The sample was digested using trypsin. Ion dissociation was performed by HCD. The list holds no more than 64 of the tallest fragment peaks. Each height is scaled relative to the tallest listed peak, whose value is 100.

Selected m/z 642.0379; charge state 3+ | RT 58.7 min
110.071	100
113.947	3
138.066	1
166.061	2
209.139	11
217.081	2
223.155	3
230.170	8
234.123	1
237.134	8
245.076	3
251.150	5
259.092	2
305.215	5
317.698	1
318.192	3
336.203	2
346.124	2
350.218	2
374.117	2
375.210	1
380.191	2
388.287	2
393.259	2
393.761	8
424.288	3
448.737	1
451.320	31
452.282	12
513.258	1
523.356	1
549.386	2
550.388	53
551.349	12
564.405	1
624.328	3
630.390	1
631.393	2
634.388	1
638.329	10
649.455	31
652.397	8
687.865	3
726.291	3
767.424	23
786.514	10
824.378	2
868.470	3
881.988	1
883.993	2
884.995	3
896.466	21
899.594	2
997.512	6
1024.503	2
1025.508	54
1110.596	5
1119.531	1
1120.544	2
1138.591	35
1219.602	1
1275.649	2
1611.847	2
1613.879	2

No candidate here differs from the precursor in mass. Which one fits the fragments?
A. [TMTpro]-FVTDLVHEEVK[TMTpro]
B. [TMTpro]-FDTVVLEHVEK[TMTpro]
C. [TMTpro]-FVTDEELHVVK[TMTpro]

Answer: C ([TMTpro]-FVTDEELHVVK[TMTpro]). Number of matched b and y ions: 7 for A, 3 for B and 16 for C.

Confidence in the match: 99%
Labelled peaks: 451.320 y1, 550.388 y2, 649.455 y3, 786.514 y4, 393.761 y4 2+, 899.594 y5, 452.282 b1, 551.349 b2, 652.397 b3, 767.424 b4, 896.466 b5, 1025.508 b6, 1138.591 b7, 1275.649 b8, 638.329 b8 2+, 687.865 b9 2+, 634.388 b3-H2O, 424.288 a1, 523.356 a2, 868.470 a5, 997.512 a6, 1110.596 a7, 209.139 internal-HV-CO, 217.081 internal-TD, 223.155 internal-LH-CO, 237.134 internal-HV, 245.076 internal-DE, 251.150 internal-LH, 259.092 internal-EE, 336.203 internal-HVV, 346.124 internal-TDE, 350.218 internal-LHV, 374.117 internal-DEE, 380.191 internal-ELH, 110.071 immonium H, 305.215 cleaved tag